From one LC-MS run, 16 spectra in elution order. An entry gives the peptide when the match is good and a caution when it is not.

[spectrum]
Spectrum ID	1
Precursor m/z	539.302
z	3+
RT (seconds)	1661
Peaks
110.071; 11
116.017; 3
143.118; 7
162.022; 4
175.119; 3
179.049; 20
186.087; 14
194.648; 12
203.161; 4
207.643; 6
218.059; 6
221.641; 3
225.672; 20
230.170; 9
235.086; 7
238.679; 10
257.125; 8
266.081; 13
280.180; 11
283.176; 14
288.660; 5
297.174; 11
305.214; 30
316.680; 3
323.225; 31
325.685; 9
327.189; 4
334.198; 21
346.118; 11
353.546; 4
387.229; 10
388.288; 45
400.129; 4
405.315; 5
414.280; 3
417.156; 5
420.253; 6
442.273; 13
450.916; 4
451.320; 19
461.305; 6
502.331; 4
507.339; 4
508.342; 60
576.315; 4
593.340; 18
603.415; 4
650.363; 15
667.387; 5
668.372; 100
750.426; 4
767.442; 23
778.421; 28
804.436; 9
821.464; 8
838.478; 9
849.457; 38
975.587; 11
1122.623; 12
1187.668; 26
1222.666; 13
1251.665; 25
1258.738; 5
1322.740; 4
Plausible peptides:
#1 K(tmtpro)C(cam)GQAVC(cam)GK(tmtpro)	probable
Chemical formula: C55[13C]14H120N16[15N]4O19S2
Protein match: WD repeat and FYVE domain-containing protein 1 (Wdfy1, A0A0G2K3L8)
Organism: Rattus norvegicus
Precursor neutral mass: 1614.884 Da
Interpreted peaks: 451.320 = y1, 508.342 = y2, 668.372 = y3, 767.442 = y4, 838.478 = y5, 593.340 = b2, 297.174 = b2^2+, 650.363 = b3, 325.685 = b3^2+, 778.421 = b4, 849.457 = b5, 576.315 = b2-NH3, 288.660 = b2-NH3^2+, 316.680 = b3-H2O^2+, 405.315 = a1, 750.426 = a4, 821.464 = a5, 186.087 = int(GQ), 218.059 = int(C(cam)G), 257.125 = int(GQA), 346.118 = int(C(cam)GQ), 417.156 = int(C(cam)GQA), 305.214 = cleaved tag

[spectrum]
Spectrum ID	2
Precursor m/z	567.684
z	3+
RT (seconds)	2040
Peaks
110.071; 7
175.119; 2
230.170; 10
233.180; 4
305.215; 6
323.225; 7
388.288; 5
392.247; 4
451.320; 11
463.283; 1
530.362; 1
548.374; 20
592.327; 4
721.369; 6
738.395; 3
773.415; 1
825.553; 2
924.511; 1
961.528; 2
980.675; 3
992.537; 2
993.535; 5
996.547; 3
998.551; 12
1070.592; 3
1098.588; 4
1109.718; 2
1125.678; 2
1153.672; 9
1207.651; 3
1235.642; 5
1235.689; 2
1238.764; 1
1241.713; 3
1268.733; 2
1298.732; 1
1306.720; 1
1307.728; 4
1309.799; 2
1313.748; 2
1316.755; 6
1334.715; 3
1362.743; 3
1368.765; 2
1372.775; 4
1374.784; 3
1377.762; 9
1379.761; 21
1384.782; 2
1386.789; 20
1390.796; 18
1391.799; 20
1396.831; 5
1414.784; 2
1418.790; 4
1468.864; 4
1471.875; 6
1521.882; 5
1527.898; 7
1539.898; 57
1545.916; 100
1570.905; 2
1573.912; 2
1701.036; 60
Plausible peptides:
#1 (tmtpro)-SAEEK(tmtpro)PK(tmtpro)	probable
Chemical formula: C57[13C]21H132N12[15N]6O22
Protein match: Brain acid soluble protein 1 (Basp1, Q05175)
Organism: Rattus norvegicus
Precursor neutral mass: 1700.030 Da
Interpreted peaks: 451.320 = y1, 548.374 = y2, 980.675 = y3, 1109.718 = y4, 1238.764 = y5, 1309.799 = y6, 392.247 = b1, 463.283 = b2, 592.327 = b3, 721.369 = b4, 1153.672 = b5, 530.362 = y2-H2O, 1125.678 = a5, 1701.036 = precursor, 305.215 = cleaved tag

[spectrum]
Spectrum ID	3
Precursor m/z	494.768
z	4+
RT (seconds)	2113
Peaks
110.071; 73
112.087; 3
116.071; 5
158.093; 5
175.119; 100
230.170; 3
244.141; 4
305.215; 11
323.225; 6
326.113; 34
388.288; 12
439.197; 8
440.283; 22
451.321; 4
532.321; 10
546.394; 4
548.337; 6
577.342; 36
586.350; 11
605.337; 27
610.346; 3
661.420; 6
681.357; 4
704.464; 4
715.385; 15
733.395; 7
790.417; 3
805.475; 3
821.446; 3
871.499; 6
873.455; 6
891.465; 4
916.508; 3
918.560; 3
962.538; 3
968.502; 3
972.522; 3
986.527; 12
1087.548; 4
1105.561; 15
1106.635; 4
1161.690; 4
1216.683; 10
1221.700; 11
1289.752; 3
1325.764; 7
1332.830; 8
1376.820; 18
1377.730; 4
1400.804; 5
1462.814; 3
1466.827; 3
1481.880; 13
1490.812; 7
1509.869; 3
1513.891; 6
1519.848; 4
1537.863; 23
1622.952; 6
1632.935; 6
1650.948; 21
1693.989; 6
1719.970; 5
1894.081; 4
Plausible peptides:
#1 (tmtpro)-HYQGTVDK(tmtpro)LC(triox)R	probable
Chemical formula: C72[13C]14H140N20[15N]4O26S
Protein match: Syntaxin-binding protein 1 (Stxbp1, P61765)
Organism: Rattus norvegicus
Precursor neutral mass: 1975.043 Da
Interpreted peaks: 175.119 = y1, 326.113 = y2, 439.197 = y3, 871.499 = y4, 986.527 = y5, 605.337 = b2, 733.395 = b3, 790.417 = b4, 891.465 = b5, 1105.561 = b7, 1537.863 = b8, 1650.948 = b9, 158.093 = y1-NH3, 715.385 = b3-H2O, 873.455 = b5-H2O, 972.522 = b6-H2O, 1087.548 = b7-H2O, 1519.848 = b8-H2O, 1632.935 = b9-H2O, 577.342 = a2, 1509.869 = a8, 1622.952 = a9, 546.394 = int(K(tmtpro)L), 548.337 = int(DK(tmtpro)), 661.420 = int(DK(tmtpro)L), 110.071 = immonium H, 112.087 = immonium R-NH3, 305.215 = cleaved tag

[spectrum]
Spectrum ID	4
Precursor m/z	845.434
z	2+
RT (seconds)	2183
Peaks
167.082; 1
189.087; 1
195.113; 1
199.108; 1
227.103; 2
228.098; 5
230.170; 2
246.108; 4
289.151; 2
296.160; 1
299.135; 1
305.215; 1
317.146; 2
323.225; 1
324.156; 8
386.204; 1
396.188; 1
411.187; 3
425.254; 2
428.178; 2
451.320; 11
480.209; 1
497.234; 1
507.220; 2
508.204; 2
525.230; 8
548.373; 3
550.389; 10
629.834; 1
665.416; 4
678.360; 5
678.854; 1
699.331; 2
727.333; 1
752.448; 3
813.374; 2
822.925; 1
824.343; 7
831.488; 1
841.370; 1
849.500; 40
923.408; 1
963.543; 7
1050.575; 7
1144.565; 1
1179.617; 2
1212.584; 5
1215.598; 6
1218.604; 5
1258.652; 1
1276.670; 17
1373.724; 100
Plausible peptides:
#1 TSGAPPESNPSDVK(tmtpro)	secure
Chemical formula: C65[13C]7H117N17[15N]2O27
Protein match: Neurofascin (Nfasc, P97685)
Organism: Rattus norvegicus
Precursor neutral mass: 1688.853 Da
Interpreted peaks: 451.320 = y1, 550.389 = y2, 665.416 = y3, 752.448 = y4, 849.500 = y5, 963.543 = y6, 1050.575 = y7, 1179.617 = y8, 1276.670 = y9, 1373.724 = y10, 189.087 = b2, 246.108 = b3, 317.146 = b4, 841.370 = b9, 831.488 = y5-H2O, 1258.652 = y9-H2O, 629.834 = y9-H2O^2+, 678.360 = y10-H2O^2+, 678.854 = y10-NH3^2+, 228.098 = b3-H2O, 299.135 = b4-H2O, 396.188 = b5-H2O, 824.343 = b9-NH3, 289.151 = a4, 813.374 = a9, 195.113 = int(PP), 199.108 = int(PE-CO), 227.103 = int(PE), 324.156 = int(PPE), 411.187 = int(PPES), 428.178 = int(PESN), 525.230 = int(PPESN), 305.215 = cleaved tag

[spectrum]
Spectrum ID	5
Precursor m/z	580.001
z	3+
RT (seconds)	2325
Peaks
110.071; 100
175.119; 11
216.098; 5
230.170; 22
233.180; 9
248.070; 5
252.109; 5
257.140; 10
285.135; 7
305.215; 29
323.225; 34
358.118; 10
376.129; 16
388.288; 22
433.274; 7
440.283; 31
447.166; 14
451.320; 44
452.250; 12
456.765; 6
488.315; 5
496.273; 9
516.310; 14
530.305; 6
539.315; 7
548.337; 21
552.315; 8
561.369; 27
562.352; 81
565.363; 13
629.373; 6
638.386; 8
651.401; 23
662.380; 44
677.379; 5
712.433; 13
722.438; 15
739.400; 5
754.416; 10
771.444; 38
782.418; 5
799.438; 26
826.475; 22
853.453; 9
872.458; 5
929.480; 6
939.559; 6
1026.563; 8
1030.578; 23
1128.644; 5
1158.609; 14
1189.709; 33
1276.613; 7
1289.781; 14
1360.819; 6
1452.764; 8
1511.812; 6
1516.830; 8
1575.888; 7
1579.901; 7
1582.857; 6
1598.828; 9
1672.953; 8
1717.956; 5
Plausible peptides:
#1 K(tmtpro)DNHLNFNK(tmtpro)	probable
#2 (tmtpro)-KDNHLNFNK(tmtpro)	outside chance
Positional isomers that this scan does not fully resolve.
Chemical formula: C65[13C]14H126N18[15N]4O21
Protein match: Intersectin-1 (Itsn1, Q9WVE9)
Organism: Rattus norvegicus
Precursor neutral mass: 1736.981 Da
Interpreted peaks for the first candidate: 451.320 = y1, 565.363 = y2, 712.433 = y3, 826.475 = y4, 939.559 = y5, 548.337 = b2, 662.380 = b3, 799.438 = b4, 456.765 = b5^2+, 1026.563 = b6, 530.305 = y6-NH3^2+, 782.418 = b4-NH3, 771.444 = a4, 110.071 = immonium H, 305.215 = cleaved tag

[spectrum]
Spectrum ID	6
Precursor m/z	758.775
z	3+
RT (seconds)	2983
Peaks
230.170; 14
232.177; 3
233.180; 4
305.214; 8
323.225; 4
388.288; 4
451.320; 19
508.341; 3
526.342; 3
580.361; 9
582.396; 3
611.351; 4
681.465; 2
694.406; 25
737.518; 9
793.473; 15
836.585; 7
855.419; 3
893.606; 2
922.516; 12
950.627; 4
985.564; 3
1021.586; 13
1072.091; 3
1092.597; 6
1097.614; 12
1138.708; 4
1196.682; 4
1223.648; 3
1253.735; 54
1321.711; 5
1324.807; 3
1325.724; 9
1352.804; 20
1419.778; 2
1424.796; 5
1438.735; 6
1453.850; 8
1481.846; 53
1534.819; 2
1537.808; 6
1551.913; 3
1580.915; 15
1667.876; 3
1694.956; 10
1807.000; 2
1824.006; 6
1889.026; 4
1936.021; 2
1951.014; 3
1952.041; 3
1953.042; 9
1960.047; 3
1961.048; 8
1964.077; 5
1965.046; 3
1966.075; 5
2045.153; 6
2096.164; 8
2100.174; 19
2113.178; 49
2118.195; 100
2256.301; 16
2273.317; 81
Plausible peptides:
#1 (tmtpro)-K(tmtpro)VGGTSDVEVNEK(tmtpro)	secure
Chemical formula: C80[13C]21H171N19[15N]6O32
Protein match: 60 kDa heat shock protein, mitochondrial (Hspd1, P63039)
Organism: Rattus norvegicus
Precursor neutral mass: 2273.303 Da
Interpreted peaks: 451.320 = y1, 580.361 = y2, 694.406 = y3, 793.473 = y4, 922.516 = y5, 1021.586 = y6, 1223.648 = y8, 1438.735 = y11, 1537.808 = y12, 737.518 = b1, 836.585 = b2, 893.606 = b3, 950.627 = b4, 526.342 = b5^2+, 1138.708 = b6, 1253.735 = b7, 1352.804 = b8, 1481.846 = b9, 1580.915 = b10, 1694.956 = b11, 1824.006 = b12, 1324.807 = a8, 1453.850 = a9, 305.214 = cleaved tag

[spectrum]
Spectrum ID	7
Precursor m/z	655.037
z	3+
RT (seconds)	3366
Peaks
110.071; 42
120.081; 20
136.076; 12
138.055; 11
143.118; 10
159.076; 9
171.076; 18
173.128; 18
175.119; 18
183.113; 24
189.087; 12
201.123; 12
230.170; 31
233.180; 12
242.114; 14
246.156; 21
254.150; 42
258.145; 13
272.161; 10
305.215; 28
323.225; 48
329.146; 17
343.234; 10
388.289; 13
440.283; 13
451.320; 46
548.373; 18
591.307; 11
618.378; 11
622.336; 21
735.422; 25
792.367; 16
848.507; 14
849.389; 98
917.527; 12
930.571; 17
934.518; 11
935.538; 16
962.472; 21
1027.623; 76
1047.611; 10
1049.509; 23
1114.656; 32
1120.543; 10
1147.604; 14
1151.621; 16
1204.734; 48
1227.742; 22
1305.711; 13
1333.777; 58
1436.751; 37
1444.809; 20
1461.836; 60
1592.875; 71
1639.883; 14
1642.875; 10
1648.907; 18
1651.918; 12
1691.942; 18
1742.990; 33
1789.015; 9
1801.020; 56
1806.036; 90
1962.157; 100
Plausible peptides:
#1 ISAVMQEGAASLTRPK(tmtpro)	secure
Chemical formula: C78[13C]7H148N22[15N]2O26S
Protein match: Rho GTPase activating protein 32 (Arhgap32, A0ABK0LN08)
Organism: Rattus norvegicus
Precursor neutral mass: 1962.089 Da
Interpreted peaks: 451.320 = y1, 548.373 = y2, 1204.734 = y9, 1333.777 = y10, 1461.836 = y11, 1592.875 = y12, 1691.942 = y13, 201.123 = b2, 272.161 = b3, 1444.809 = y11-NH3, 183.113 = b2-H2O, 254.150 = b3-H2O, 173.128 = a2, 258.145 = int(SAV), 329.146 = int(EGAA), 305.215 = cleaved tag

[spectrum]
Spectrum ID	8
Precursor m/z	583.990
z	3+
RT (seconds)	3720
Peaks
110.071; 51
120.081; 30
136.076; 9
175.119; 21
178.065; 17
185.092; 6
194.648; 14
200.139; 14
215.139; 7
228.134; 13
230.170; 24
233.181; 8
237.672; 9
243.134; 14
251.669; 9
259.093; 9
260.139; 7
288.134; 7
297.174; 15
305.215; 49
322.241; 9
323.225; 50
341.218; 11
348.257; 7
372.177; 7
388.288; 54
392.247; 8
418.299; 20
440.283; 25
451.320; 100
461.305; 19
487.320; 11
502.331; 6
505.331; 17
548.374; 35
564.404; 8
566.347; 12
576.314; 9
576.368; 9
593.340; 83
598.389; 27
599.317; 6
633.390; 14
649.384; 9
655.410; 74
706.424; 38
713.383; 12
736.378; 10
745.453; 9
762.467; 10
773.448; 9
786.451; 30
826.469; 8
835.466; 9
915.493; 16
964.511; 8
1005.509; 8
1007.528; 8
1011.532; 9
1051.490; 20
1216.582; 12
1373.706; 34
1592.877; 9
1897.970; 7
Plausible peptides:
#1 C(cam)K(tmtpro)LEEMGFK(tmtpro)	secure
Chemical formula: C65[13C]14H130N14[15N]4O21S2
Precursor neutral mass: 1748.948 Da
Interpreted peaks: 451.320 = y1, 598.389 = y2, 655.410 = y3, 786.451 = y4, 915.493 = y5, 593.340 = b2, 297.174 = b2^2+, 706.424 = b3, 835.466 = b4, 964.511 = b5, 576.314 = b2-NH3, 372.177 = int(LEE), 120.081 = immonium F, 305.215 = cleaved tag

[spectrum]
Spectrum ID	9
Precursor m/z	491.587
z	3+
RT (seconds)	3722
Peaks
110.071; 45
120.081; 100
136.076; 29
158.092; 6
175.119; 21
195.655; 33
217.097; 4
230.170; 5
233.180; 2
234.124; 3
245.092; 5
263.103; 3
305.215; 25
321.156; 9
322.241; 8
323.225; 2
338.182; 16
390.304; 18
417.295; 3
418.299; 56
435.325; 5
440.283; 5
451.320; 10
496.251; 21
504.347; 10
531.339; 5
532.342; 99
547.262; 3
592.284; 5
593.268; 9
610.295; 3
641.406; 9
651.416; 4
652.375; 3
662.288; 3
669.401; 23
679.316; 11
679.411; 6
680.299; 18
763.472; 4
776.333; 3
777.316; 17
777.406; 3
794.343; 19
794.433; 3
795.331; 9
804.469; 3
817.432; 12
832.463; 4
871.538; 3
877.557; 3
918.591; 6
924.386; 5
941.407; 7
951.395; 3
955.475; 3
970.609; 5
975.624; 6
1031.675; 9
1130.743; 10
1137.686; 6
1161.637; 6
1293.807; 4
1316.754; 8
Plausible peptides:
#1 (tmtpro)-INFDS(-h2o)NSAYR	probable
Chemical formula: C59[13C]7H98N16[15N]2O20
Protein match: Succinate--CoA ligase [ADP-forming] subunit beta, mitochondrial (Sucla2, F1LM47)
Organism: Rattus norvegicus
Precursor neutral mass: 1471.739 Da
Interpreted peaks: 175.119 = y1, 338.182 = y2, 496.251 = y4, 610.295 = y5, 679.316 = y6, 794.343 = y7, 941.407 = y8, 418.299 = b1, 532.342 = b2, 679.411 = b3, 794.433 = b4, 158.092 = y1-NH3, 321.156 = y2-NH3, 592.284 = y5-H2O, 593.268 = y5-NH3, 662.288 = y6-NH3, 776.333 = y7-H2O, 777.316 = y7-NH3, 924.386 = y8-NH3, 777.406 = b4-NH3, 390.304 = a1, 504.347 = a2, 651.416 = a3, 263.103 = int(FD), 120.081 = immonium F, 136.076 = immonium Y, 305.215 = cleaved tag

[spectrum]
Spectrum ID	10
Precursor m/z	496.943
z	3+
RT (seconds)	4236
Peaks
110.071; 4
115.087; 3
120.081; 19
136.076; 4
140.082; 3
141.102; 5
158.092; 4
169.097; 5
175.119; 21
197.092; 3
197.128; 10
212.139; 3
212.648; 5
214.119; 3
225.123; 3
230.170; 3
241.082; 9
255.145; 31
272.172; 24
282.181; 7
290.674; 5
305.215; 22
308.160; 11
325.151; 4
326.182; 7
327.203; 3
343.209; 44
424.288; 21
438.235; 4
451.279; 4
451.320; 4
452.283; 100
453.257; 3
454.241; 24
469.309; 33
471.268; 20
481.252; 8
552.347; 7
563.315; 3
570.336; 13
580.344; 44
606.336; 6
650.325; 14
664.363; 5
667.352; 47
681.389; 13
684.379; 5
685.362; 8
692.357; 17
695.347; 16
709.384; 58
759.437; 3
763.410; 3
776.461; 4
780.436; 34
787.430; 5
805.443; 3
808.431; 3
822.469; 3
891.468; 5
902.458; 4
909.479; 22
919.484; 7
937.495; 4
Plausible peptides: no reliable match
Precursor neutral mass: 1487.807 Da

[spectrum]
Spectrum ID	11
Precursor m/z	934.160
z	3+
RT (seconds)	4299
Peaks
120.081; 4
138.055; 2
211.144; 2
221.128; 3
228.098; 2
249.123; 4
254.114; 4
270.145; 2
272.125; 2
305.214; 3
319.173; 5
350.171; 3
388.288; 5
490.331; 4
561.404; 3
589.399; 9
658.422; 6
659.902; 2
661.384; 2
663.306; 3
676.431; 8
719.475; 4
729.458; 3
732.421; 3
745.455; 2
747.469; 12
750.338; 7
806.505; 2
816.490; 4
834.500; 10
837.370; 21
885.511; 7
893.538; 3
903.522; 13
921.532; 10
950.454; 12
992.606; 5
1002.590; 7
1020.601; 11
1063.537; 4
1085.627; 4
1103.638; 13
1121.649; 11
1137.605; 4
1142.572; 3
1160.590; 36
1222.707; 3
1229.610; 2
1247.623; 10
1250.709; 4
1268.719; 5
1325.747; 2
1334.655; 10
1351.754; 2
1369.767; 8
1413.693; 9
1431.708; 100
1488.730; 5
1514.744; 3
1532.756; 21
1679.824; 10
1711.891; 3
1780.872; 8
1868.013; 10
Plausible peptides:
#1 K(tmtpro)GVSASSVTFTPSSPLLSSSQEGSR	secure
Chemical formula: C113[13C]7H199N31[15N]2O43
Protein match: ARF GTPase-activating protein GIT1 (Git1, Q9Z272)
Organism: Rattus norvegicus
Precursor neutral mass: 2799.458 Da
Interpreted peaks: 319.173 = y3, 663.306 = y6, 750.338 = y7, 837.370 = y8, 950.454 = y9, 1063.537 = y10, 1160.590 = y11, 1247.623 = y12, 1334.655 = y13, 1431.708 = y14, 1532.756 = y15, 1679.824 = y16, 1780.872 = y17, 490.331 = b2, 589.399 = b3, 676.431 = b4, 747.469 = b5, 834.500 = b6, 921.532 = b7, 1020.601 = b8, 1121.649 = b9, 1268.719 = b10, 1369.767 = b11, 1142.572 = y11-H2O, 1229.610 = y12-H2O, 1413.693 = y14-H2O, 1514.744 = y15-H2O, 658.422 = b4-H2O, 729.458 = b5-H2O, 816.490 = b6-H2O, 903.522 = b7-H2O, 1002.590 = b8-H2O, 1103.638 = b9-H2O, 1250.709 = b10-H2O, 1351.754 = b11-H2O, 561.404 = a3, 719.475 = a5, 806.505 = a6, 893.538 = a7, 992.606 = a8, 211.144 = int(PL), 221.128 = int(TF-CO), 249.123 = int(TF), 254.114 = int(PSS-H2O), 272.125 = int(PSS), 350.171 = int(TFT), 120.081 = immonium F, 305.214 = cleaved tag

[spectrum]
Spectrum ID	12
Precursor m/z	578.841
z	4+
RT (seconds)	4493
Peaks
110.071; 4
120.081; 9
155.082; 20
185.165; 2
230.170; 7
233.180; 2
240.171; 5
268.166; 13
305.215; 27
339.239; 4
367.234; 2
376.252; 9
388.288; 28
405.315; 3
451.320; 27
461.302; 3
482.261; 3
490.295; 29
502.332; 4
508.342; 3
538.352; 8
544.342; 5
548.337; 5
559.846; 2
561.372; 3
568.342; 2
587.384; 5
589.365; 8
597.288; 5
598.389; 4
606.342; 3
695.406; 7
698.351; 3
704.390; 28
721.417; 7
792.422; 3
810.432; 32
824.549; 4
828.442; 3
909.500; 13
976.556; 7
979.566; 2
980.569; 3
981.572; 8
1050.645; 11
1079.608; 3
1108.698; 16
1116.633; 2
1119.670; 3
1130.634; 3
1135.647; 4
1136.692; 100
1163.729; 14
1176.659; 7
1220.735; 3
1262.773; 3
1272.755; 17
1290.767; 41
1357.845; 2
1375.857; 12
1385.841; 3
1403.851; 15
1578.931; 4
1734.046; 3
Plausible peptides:
#1 (tmtpro)-ANVDK(tmtpro)PGLVDD(-h2o)FK(tmtpro)	probable
#2 (tmtpro)-ANVDK(tmtpro)PGLVD(-h2o)DFK(tmtpro)	outside chance
Positional isomers that this scan does not fully resolve.
Chemical formula: C87[13C]21H173N19[15N]6O29
Precursor neutral mass: 2311.335 Da
Interpreted peaks for the first candidate: 451.320 = y1, 598.389 = y2, 695.406 = y3, 810.432 = y4, 909.500 = y5, 1079.608 = y7, 1176.659 = y8, 376.252 = b1, 490.295 = b2, 589.365 = b3, 704.390 = b4, 1136.692 = b5, 1290.767 = b7, 1403.851 = b8, 792.422 = y4-H2O, 1119.670 = b5-NH3, 559.846 = b5-H2O^2+, 1272.755 = b7-H2O, 1385.841 = b8-H2O, 561.372 = a3, 1108.698 = a5, 1262.773 = a7, 1375.857 = a8, 155.082 = int(PG), 268.166 = int(PGL), 367.234 = int(PGLV), 482.261 = int(PGLVD), 548.337 = int(DK(tmtpro)), 587.384 = int(K(tmtpro)PG), 120.081 = immonium F, 305.215 = cleaved tag

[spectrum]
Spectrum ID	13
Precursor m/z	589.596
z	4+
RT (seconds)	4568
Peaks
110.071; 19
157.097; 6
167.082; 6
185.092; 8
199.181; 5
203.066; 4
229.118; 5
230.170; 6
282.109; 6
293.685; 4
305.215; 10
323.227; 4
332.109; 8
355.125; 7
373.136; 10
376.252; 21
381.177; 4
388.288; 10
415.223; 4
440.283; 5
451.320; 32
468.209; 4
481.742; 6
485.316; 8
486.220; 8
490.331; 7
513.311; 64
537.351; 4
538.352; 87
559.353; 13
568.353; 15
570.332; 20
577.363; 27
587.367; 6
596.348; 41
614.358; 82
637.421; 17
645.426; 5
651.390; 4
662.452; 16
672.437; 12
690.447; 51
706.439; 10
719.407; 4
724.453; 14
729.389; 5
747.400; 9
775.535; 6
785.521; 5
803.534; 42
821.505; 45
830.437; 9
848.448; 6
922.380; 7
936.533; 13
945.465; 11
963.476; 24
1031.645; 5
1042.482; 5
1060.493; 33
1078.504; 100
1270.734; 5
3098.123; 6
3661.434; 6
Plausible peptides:
#1 K(tmtpro)GSLLIDSSTIDPSVSK(tmtpro)	probable
Chemical formula: C91[13C]14H181N21[15N]4O34
Protein match: 3-hydroxyisobutyrate dehydrogenase, mitochondrial (Hibadh, P29266)
Organism: Rattus norvegicus
Precursor neutral mass: 2354.355 Da
Interpreted peaks: 451.320 = y1, 538.352 = y2, 637.421 = y3, 724.453 = y4, 821.505 = y5, 936.533 = y6, 490.331 = b2, 577.363 = b3, 690.447 = b4, 803.534 = b5, 1031.645 = b7, 706.439 = y4-H2O, 559.353 = b3-H2O, 672.437 = b4-H2O, 785.521 = b5-H2O, 662.452 = a4, 775.535 = a5, 305.215 = cleaved tag

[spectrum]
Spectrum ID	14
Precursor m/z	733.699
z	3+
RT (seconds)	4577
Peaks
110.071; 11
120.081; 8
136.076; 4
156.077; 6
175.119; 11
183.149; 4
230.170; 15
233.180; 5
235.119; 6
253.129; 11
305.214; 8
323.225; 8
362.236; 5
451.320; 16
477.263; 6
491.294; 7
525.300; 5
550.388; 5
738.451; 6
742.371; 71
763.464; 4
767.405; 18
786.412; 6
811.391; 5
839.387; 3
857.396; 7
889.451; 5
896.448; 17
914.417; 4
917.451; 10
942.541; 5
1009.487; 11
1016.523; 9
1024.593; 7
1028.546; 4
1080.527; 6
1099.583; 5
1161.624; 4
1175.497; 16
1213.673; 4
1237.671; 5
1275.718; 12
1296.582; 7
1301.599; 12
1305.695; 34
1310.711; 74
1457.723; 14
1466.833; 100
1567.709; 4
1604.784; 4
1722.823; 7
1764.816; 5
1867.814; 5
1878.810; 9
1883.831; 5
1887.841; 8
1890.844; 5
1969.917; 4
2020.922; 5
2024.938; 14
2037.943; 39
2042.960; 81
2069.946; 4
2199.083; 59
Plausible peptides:
#1 (tmtpro)-GDK(tmtpro)DC(cam)TGN(deam)FC(cam)LFR	secure
Chemical formula: C82[13C]14H149N21[15N]4O29S2
Precursor neutral mass: 2198.075 Da
Interpreted peaks: 175.119 = y1, 742.371 = y5, 857.396 = y6, 914.417 = y7, 1175.497 = y9, 1722.823 = y11, 362.236 = b1, 477.263 = b2, 1024.593 = b4, 1457.723 = b8, 1604.784 = b9, 1764.816 = b10, 2199.083 = precursor, 120.081 = immonium F, 305.214 = cleaved tag

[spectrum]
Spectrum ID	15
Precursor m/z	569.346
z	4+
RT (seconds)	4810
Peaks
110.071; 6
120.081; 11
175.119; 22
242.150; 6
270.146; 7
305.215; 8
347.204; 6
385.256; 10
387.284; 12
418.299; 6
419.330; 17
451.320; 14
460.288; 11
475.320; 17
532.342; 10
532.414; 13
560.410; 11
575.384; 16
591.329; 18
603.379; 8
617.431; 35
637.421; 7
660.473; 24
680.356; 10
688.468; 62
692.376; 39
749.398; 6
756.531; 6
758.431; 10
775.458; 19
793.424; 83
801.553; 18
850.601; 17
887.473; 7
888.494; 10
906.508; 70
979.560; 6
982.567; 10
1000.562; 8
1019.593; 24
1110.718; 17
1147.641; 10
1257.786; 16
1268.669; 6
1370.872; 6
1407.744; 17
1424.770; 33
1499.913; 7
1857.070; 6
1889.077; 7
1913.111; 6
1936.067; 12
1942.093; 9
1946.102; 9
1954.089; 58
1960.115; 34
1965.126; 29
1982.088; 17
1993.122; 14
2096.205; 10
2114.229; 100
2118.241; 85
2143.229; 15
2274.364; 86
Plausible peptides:
#1 (tmtpro)-LK(tmtpro)PYFLEAYRPIR	secure
Chemical formula: C97[13C]14H174N22[15N]4O24
Protein match: Transitional endoplasmic reticulum ATPase (Vcp, P46462)
Organism: Rattus norvegicus
Precursor neutral mass: 2273.355 Da
Interpreted peaks: 175.119 = y1, 385.256 = y3, 775.458 = y6, 1424.770 = y11, 1857.070 = y12, 418.299 = b1, 850.601 = b2, 1110.718 = b4, 1257.786 = b5, 1370.872 = b6, 1499.913 = b7, 758.431 = y6-NH3, 887.473 = y7-NH3, 1000.562 = y8-NH3, 1407.744 = y11-NH3, 2274.364 = precursor, 120.081 = immonium F, 305.215 = cleaved tag

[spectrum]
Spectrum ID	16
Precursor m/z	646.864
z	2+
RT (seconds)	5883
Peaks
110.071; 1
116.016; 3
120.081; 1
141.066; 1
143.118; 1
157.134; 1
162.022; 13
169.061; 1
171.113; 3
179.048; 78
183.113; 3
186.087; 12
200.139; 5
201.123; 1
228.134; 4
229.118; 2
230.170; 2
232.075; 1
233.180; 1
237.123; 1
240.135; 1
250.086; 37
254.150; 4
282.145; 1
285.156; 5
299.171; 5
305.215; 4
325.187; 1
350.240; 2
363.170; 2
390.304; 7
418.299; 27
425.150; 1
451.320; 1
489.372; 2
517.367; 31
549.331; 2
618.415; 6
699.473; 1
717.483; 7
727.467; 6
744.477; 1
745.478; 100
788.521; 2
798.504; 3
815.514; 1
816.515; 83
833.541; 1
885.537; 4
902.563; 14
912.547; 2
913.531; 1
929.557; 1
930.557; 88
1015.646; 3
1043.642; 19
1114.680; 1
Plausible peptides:
#1 (tmtpro)-LVEVANLAC(cam)	secure
Chemical formula: C50[13C]7H98N12[15N]2O17S
Protein match: Catenin alpha-2 (Ctnna2, A0ABK0LFY4)
Organism: Rattus norvegicus
Precursor neutral mass: 1291.713 Da
Interpreted peaks: 179.048 = y1, 250.086 = y2, 363.170 = y3, 418.299 = b1, 517.367 = b2, 745.478 = b4, 816.515 = b5, 930.557 = b6, 1043.642 = b7, 1114.680 = b8, 232.075 = y2-H2O, 727.467 = b4-H2O, 798.504 = b5-H2O, 912.547 = b6-H2O, 913.531 = b6-NH3, 390.304 = a1, 489.372 = a2, 618.415 = a3, 717.483 = a4, 788.521 = a5, 902.563 = a6, 1015.646 = a7, 143.118 = int(VA-CO), 171.113 = int(VA), 186.087 = int(AN), 200.139 = int(NL-CO), 201.123 = int(VE-CO), 228.134 = int(NL), 229.118 = int(VE), 285.156 = int(VAN), 299.171 = int(ANL), 305.215 = cleaved tag

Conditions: Organism of origin: Rattus norvegicus. Experimental condition: material: hippocampus; time: young adult (8 weeks old at start); tmt mix: ethanol gavage and water gavage rats; fraction: 4. Digestion enzyme: trypsin. The spectra were recorded on Q Exactive HF.